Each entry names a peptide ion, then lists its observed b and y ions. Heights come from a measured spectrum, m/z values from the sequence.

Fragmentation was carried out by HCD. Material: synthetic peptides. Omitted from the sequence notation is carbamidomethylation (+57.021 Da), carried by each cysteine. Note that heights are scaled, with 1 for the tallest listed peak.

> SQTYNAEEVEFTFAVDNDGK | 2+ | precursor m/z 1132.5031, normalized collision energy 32
204.134 | 0.19 y2
216.098 | 0.61 b2
317.146 | 0.40 b3
319.161 | 0.10 y3
433.204 | 0.47 y4
548.231 | 1.00 y5
647.299 | 0.65 y6
665.289 | 0.24 b6
718.337 | 0.81 y7
865.405 | 0.51 y8
966.453 | 0.63 y9
1113.521 | 0.64 y10
1242.564 | 0.65 y11
1341.632 | 0.53 y12
1470.675 | 0.40 y13
1599.717 | 0.30 y14
1670.754 | 0.19 y15
1784.797 | 0.20 y16

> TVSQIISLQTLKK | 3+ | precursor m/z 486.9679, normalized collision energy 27
147.113 | 0.03 y1
201.123 | 0.19 b2
275.208 | 0.03 y2
388.292 | 0.01 y3
409.261 | 0.02 y7^2
416.214 | 0.02 b4
465.803 | 0.03 y8^2
489.340 | 0.04 y4
522.345 | 0.10 y9^2
529.298 | 0.04 b5
586.374 | 0.03 y10^2
617.398 | 0.05 y5
629.890 | 1.00 y11^2
679.424 | 0.06 y12^2
730.482 | 0.05 y6
817.514 | 0.24 y7
930.598 | 0.20 y8
1043.682 | 0.13 y9

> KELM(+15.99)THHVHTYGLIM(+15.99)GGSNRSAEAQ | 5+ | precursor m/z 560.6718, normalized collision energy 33
147.076 | 1.00 y1
218.114 | 0.31 y2
258.145 | 0.01 b2
371.229 | 0.02 b3
410.873 | 0.01 b10^3
447.219 | 0.03 b7^2
484.235 | 0.20 b12^3
496.753 | 0.03 b8^2
521.929 | 0.16 b13^3
559.624 | 0.05 b14^3
565.282 | 0.09 b9^2
608.636 | 0.05 b15^3
615.806 | 0.06 b10^2
619.312 | 0.02 b5
661.326 | 0.01 y6
675.328 | 0.02 y13^2
697.338 | 0.05 b11^2
703.838 | 0.03 y14^2
725.848 | 0.42 b12^2
756.371 | 0.03 b6
761.363 | 0.03 y21^3
775.369 | 0.04 y7
782.390 | 0.74 b13^2
794.720 | 0.02 b21^3
818.399 | 0.05 b22^3
838.932 | 0.22 b14^2
861.413 | 0.11 b23^3
862.401 | 0.08 y8
893.430 | 0.02 b7
912.450 | 0.01 b15^2
976.444 | 0.02 y10
992.498 | 0.03 b8

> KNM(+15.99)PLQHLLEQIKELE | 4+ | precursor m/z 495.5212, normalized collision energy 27
148.060 | 0.87 y1
261.145 | 0.08 y2
390.181 | 0.10 b3
433.221 | 0.24 b7^2
487.233 | 0.18 b4
489.763 | 0.37 b8^2
501.279 | 0.04 y8^2
518.282 | 0.35 y4
546.305 | 0.36 b9^2
573.647 | 0.38 b14^3
610.826 | 0.59 b10^2
611.341 | 1.00 b15^3
631.366 | 0.22 y5
674.856 | 0.63 b11^2
728.376 | 0.04 b6
731.398 | 0.43 b12^2
759.425 | 0.05 y6
795.445 | 0.07 b13^2
859.967 | 0.05 b14^2

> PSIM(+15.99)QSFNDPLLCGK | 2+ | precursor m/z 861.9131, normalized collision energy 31
147.113 | 0.12 y1
185.092 | 0.23 b2
204.134 | 0.28 y2
298.176 | 0.16 b3
364.165 | 0.84 y3
445.212 | 0.22 b4
477.249 | 0.33 y4
573.270 | 0.08 b5
660.302 | 0.06 b6
687.386 | 1.00 y6
713.329 | 0.07 y12^2
802.413 | 0.15 y7
916.456 | 0.16 y8
921.413 | 0.03 b8
1036.440 | 0.30 b9
1063.524 | 0.19 y9
1150.556 | 0.28 y10
1246.577 | 0.07 b11
1278.615 | 0.14 y11
1425.650 | 0.10 y12

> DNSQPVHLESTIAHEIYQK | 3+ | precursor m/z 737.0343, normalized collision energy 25
147.113 | 0.04 y1
230.077 | 0.15 b2
317.109 | 0.06 b3
409.214 | 0.02 y6^2
438.235 | 0.02 y3
444.732 | 0.05 y7^2
445.168 | 0.07 b4
551.319 | 0.02 y4
595.314 | 0.02 y10^2
680.361 | 0.03 y5
716.378 | 0.04 y12^2
765.371 | 0.04 b14^2
778.348 | 0.01 b7
784.907 | 0.12 y13^2
817.420 | 0.08 y6
829.892 | 0.04 b15^2
834.441 | 0.01 y14^2
882.968 | 1.00 y15^2
886.434 | 0.05 b16^2
888.457 | 0.08 y7
946.997 | 0.06 y16^2
967.966 | 0.07 b17^2
990.513 | 0.18 y17^2
1020.474 | 0.02 b9
1031.995 | 0.08 b18^2
1189.621 | 0.02 y10
1392.675 | 0.01 b13

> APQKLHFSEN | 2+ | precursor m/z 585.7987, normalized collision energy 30
133.061 | 0.21 y1
169.097 | 0.21 b2
262.103 | 0.08 y2
297.156 | 0.12 b3
349.135 | 0.15 y3
411.735 | 0.10 b7^2
455.251 | 0.17 b8^2
496.204 | 0.13 y4
519.772 | 0.46 b9^2
538.335 | 0.10 b5
550.280 | 1.00 y9^2
633.263 | 0.21 y5
675.394 | 0.26 b6
746.347 | 0.12 y6
822.462 | 0.22 b7
874.442 | 0.27 y7
909.494 | 0.08 b8
1002.500 | 0.17 y8

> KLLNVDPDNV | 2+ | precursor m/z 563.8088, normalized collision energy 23
118.086 | 0.12 y1
232.129 | 0.19 y2
242.186 | 0.04 b2
355.270 | 0.15 b3
444.209 | 0.31 y4
469.313 | 0.06 b4
505.269 | 0.17 b9^2
559.236 | 0.18 y5
568.382 | 0.54 b5
683.409 | 1.00 b6
772.347 | 0.08 y7
780.461 | 0.05 b7
895.488 | 0.60 b8
1009.531 | 0.47 b9

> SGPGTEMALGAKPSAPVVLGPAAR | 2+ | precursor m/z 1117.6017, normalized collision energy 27
175.119 | 0.05 y1
400.183 | 0.01 b5
414.246 | 0.02 y4
471.267 | 0.11 y5
529.225 | 0.03 b6
584.352 | 0.06 y6
660.266 | 0.04 b7
683.420 | 0.04 y7
731.303 | 0.11 b8
752.454 | 0.02 y16^2
787.972 | 0.04 y17^2
844.387 | 0.15 b9
853.493 | 0.09 y18^2
879.541 | 0.12 y9
901.408 | 0.06 b10
918.014 | 0.03 y19^2
950.578 | 0.03 y10
972.445 | 0.19 b11
1037.610 | 0.02 y11
1045.575 | 0.13 y22^2
1074.086 | 0.02 y23^2
1100.541 | 0.27 b12
1134.663 | 1.00 y12
1262.758 | 0.21 y13
1333.795 | 0.08 y14
1355.662 | 0.03 b15
1390.817 | 0.25 y15
1503.901 | 0.11 y16
1650.852 | 0.02 b18
1705.978 | 0.02 y18
1763.936 | 0.03 b19
1820.958 | 0.01 b20

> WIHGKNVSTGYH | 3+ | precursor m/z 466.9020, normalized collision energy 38
156.077 | 1.00 y1
300.171 | 0.04 b2
319.140 | 0.13 y2
368.698 | 0.01 b6^2
376.162 | 0.14 y3
437.230 | 0.10 b3
477.209 | 0.14 y4
481.738 | 0.02 y9^2
494.251 | 0.04 b4
550.268 | 0.08 y10^2
564.241 | 0.21 y5
663.310 | 0.04 y6
736.389 | 0.02 b6
777.353 | 0.04 y7
905.448 | 0.02 y8
962.469 | 0.04 y9

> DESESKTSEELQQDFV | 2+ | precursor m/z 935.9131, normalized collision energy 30
118.086 | 0.09 y1
245.077 | 0.80 b2
265.155 | 1.00 y2
332.109 | 0.32 b3
380.182 | 0.16 y3
461.151 | 0.24 b4
508.240 | 0.39 y4
548.183 | 0.25 b5
561.725 | 0.33 b10^2
636.299 | 0.21 y5
676.278 | 0.18 b6
682.297 | 0.14 b12^2
746.326 | 0.18 b13^2
749.383 | 0.17 y6
777.326 | 0.52 b7
803.839 | 0.21 b14^2
864.358 | 0.20 b8
993.401 | 0.45 b9
1122.443 | 0.84 b10
1235.527 | 0.68 b11
1363.586 | 0.40 b12
1410.675 | 0.07 y12